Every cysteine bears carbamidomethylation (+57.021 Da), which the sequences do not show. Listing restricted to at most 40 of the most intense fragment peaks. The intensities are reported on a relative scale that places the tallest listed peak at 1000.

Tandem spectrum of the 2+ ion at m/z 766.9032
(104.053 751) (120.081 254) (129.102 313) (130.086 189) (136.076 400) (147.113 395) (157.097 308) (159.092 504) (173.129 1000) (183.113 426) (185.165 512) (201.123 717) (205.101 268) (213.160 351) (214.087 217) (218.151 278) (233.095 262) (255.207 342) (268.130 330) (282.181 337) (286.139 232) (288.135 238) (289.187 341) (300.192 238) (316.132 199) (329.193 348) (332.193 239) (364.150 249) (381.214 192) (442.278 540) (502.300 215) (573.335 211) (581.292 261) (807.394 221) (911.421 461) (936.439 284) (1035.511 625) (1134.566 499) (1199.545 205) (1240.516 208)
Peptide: SPTLVVEYSDIPGR, 0.99
Modified residues: none; Calculated monoisotopic mass: 1531.7882 Da; Precursor error: +2.4 ppm; Backbone bonds with an ion: 7 of 13; Measured neutral mass: 1531.792 Da
Ion assignments: {"329.19": "y3", "442.28": "y4", "807.39": "y7", "936.44": "y8", "1035.51": "y9", "1134.57": "y10", "286.14": "b3", "268.13": "b3-H2O", "381.21": "b4-H2O", "157.10": "a2", "136.08": "immonium Y"}
Likely interfering peptide: VLSINTESLAGINAK (2+, m/z 765.43): y1 147.11, b2 213.16, y2 218.15, b3 300.19, y3 332.19, y5 502.30, y6 573.34

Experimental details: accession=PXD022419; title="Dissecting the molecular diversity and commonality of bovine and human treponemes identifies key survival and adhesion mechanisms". Experimental condition: organism: Treponema pedis; material: cell pellet. The peptides come from proteins digested with trypsin. The data come from Q Exactive.